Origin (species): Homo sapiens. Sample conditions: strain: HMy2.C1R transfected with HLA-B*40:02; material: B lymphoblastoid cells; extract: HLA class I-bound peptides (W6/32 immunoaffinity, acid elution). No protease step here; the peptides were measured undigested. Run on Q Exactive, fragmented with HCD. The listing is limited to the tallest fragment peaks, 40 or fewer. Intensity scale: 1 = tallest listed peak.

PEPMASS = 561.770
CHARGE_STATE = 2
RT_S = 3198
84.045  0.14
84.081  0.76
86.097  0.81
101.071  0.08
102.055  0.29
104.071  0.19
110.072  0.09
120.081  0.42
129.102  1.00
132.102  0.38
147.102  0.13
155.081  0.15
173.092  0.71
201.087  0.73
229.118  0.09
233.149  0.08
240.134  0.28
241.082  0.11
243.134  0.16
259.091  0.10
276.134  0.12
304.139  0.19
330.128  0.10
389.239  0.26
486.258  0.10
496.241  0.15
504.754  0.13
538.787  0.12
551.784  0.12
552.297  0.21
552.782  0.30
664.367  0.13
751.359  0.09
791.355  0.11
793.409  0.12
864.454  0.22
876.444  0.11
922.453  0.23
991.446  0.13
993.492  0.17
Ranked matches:
1. AEEEFQKEL - secure, 99%
Mods: none
Share of listed intensity explained: 58%
Cleavages seen: 5 of 8
Protein: Tuftelin-interacting protein 11 (TFIP11, Q9UBB9)
Organism: Homo sapiens
Observed mass: 1121.525 Da
Order not shown by the fragments: A1-E2, F5-Q6, K7-E8
Assignments: 84.045 -> imm(E-18); 84.081 -> imm(K-17); 86.097 -> imm(L/I); 101.071 -> imm(Q); 102.055 -> imm(E); 120.081 -> imm(F); 132.102 -> y1; 173.092 -> a2; 201.087 -> b2; 241.082 -> int EE-18; 243.134 -> y2-18; 259.091 -> int EE; 276.134 -> int FQ; 330.128 -> b3; 389.239 -> y3; 664.367 -> y5; 793.409 -> y6; 922.453 -> y7
Probably co-isolated: KELDKFDNL, 2+, precursor 561.30. Ions: 486.258 -> b4; 751.359 -> y6; 876.444 -> b7; 993.492 -> y8